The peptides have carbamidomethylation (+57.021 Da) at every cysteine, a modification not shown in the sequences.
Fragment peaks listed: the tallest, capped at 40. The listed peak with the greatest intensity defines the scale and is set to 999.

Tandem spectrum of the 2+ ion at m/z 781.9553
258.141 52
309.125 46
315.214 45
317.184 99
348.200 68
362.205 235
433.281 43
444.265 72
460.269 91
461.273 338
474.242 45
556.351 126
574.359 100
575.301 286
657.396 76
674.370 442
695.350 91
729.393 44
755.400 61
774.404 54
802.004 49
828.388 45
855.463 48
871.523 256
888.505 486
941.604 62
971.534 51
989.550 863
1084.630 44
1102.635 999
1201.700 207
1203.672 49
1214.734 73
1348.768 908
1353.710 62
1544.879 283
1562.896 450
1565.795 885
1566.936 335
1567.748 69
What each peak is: 1102.64 (y9), 1348.77 (y11), 989.55 (y8), 888.51 (y7), 1562.90 (parent), 674.37 (y6), 461.27 (b4), 575.30 (y5), 871.52 (b7-H2O), 362.21 (b3), 1201.70 (y10), 556.35 (b5-H2O), 574.36 (b5), 460.27 (y4), 657.40 (b6-H2O), 258.14 (y2-H2O), 971.53 (y8-H2O), 1084.63 (y9-H2O), 433.28 (a4)
Candidates, best first:
#1 TIFVLTK[hydroxyisobutyryl]VDLAEK (prob. 90%)
Error: -0.4 ppm | Matched intensity: 70% | Backbone bonds with an ion: 8 of 12 | Precursor neutral mass: 1561.896 Da | Residues the ladder does not order: T1-I2, L10-K13

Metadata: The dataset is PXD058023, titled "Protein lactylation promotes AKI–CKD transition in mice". Sample from Mus musculus. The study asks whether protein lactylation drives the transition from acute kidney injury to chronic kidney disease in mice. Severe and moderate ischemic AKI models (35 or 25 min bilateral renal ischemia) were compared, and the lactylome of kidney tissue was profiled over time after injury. Conditions of this sample: material: kidney. Digestion: trypsin. Analysis was carried out on timsTOF Pro. Charge deconvolution was applied to those fragments whose charge was readable.